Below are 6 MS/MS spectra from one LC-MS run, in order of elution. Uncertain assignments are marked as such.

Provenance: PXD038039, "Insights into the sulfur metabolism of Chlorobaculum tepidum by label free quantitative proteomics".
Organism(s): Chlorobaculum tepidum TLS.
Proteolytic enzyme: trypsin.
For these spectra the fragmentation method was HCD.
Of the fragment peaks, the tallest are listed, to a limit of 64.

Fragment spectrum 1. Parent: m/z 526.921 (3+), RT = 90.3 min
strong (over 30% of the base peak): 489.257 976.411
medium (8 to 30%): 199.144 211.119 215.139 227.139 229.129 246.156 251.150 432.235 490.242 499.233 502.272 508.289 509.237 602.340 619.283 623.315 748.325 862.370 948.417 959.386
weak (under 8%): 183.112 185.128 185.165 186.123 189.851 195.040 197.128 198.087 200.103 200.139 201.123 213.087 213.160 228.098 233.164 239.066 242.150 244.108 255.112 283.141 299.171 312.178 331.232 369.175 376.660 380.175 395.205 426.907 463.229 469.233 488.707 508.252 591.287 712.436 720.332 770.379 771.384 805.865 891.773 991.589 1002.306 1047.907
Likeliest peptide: ARFDEENNIGWAR picked at isotope +1 (prob. 99%)
Fragment annotation:
- 211.119: b2-NH3
- 229.129: y2-NH3
- 244.108: int(GW)
- 246.156: y2
- 432.235: y3
- 488.707: b8 2+
- 489.257: y4
- 490.242: b4
- 591.287: a5
- 602.340: y5
- 619.283: b5
- 720.332: a6
- 748.325: b6
- 862.370: b7
- 948.417: a8
- 959.386: b8-NH3
- 976.411: b8

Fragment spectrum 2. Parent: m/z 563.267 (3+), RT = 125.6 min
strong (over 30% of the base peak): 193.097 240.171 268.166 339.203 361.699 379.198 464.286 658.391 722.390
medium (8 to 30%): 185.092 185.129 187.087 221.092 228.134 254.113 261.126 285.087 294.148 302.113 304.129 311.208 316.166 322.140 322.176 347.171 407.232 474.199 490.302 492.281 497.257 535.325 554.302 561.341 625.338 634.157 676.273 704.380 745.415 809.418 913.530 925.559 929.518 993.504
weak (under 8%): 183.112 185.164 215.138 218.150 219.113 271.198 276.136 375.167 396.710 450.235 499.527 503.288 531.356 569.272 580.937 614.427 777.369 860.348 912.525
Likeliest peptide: GYTAWDPSSPAFLM[Oxidation]K picked at isotope +1 (prob. 99%)
Fragment annotation:
- 193.097: a2
- 221.092: b2
- 276.136: y2-H2O
- 294.148: y2
- 304.129: b3-H2O
- 316.166: int(PAF)
- 322.140: b3
- 361.699: y6 2+
- 375.167: b4-H2O
- 407.232: y3
- 474.199: int(TAWD)
- 490.302: y4-CH4SO
- 497.257: y9 2+
- 554.302: y4
- 561.341: y5-CH4SO
- 625.338: y5
- 658.391: y6-CH4SO
- 676.273: b6-H2O
- 722.390: y6
- 809.418: y7
- 993.504: y9

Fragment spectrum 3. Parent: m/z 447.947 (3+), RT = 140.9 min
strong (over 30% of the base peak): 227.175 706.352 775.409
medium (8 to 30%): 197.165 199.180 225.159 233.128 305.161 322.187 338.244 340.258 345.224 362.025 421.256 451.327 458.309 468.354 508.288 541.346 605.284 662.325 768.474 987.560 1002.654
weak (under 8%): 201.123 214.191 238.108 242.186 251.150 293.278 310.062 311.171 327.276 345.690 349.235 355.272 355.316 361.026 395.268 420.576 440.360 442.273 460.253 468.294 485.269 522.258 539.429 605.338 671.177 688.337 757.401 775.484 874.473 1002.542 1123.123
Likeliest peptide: KILLVPT[Dehydrated]SSVFR (prob. 55%); alternatively KILLVPTS[Dehydrated]SVFR (prob. 30%)
Fragment annotation (top candidate):
- 214.191: a2
- 225.159: b2-NH3
- 242.186: b2
- 305.161: y2-NH3
- 322.187: y2
- 327.276: a3
- 338.244: b3-NH3
- 340.258: int(ILL)
- 355.272: b3
- 421.256: y3
- 440.360: a4
- 442.273: parent-NH3 3+
- 451.327: b4-NH3
- 468.354: b4
- 508.288: y4
- 757.401: y7-H2O
- 775.409: y7
- 874.473: y8
- 987.560: y9

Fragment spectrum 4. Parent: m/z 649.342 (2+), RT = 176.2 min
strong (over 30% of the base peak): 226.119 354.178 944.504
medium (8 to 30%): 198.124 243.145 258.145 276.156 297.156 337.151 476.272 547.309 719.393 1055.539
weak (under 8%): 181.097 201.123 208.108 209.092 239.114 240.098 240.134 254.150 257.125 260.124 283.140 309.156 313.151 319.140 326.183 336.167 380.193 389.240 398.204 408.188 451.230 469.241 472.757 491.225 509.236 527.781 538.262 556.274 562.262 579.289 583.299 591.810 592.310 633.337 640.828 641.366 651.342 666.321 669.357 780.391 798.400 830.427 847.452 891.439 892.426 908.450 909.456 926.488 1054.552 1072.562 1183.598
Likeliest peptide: PQQPQATASLEK (prob. 99%)
Fragment annotation:
- 198.124: a2
- 201.123: int(SL)
- 208.108: b2-H2O
- 209.092: b2-NH3
- 226.119: b2
- 257.125: int(QQ)
- 258.145: y2-H2O
- 260.124: int(TAS)
- 276.156: y2
- 297.156: int(PQA)
- 326.183: a3
- 336.167: b3-H2O
- 337.151: b3-NH3
- 354.178: b3
- 389.240: y3
- 398.204: int(PQAT)
- 451.230: b4
- 469.241: int(PQATA)
- 472.757: y9 2+
- 476.272: y4
- 527.781: y10-H2O 2+
- 547.309: y5
- 556.274: int(PQATAS)
- 562.262: b5-NH3
- 579.289: b5
- 591.810: y11-H2O 2+
- 592.310: y11-H2O 2+ M+1
- 640.828: parent-NH3 2+
- 719.393: y7
- 830.427: y8-NH3
- 847.452: y8
- 891.439: b9-H2O
- 926.488: y9-H2O
- 944.504: y9
- 1054.552: y10-H2O
- 1055.539: y10-NH3
- 1072.562: y10
- 1183.598: y11-NH3

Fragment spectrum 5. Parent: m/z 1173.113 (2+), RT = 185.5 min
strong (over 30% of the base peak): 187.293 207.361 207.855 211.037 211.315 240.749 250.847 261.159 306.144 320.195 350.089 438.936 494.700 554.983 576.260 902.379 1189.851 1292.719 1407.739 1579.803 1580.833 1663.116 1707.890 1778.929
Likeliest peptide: FITGFAGATADALTLLDRFESK picked at isotope +1 (prob. 90%)
Fragment annotation:
- 261.159: b2
- 306.144: int(TGF)
- 1292.719: y11
- 1407.739: y12
- 1579.803: y14
- 1707.890: y16
- 1778.929: y17

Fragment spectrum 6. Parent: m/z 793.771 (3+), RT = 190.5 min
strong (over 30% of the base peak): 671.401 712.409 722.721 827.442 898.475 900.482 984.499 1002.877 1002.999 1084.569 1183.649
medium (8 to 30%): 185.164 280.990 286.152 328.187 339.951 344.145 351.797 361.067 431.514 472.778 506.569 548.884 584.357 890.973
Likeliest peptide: GALSQALVDEVIVSVADGAVT[Dehydrated]VQR (prob. 35%)
Fragment annotation:
- 286.152: y2-NH3
- 328.187: int(LVD)
- 344.145: int(VDE)
- 584.357: y5
- 712.409: y7
- 827.442: y8
- 898.475: y9
- 984.499: b10
- 1084.569: y11
- 1183.649: y12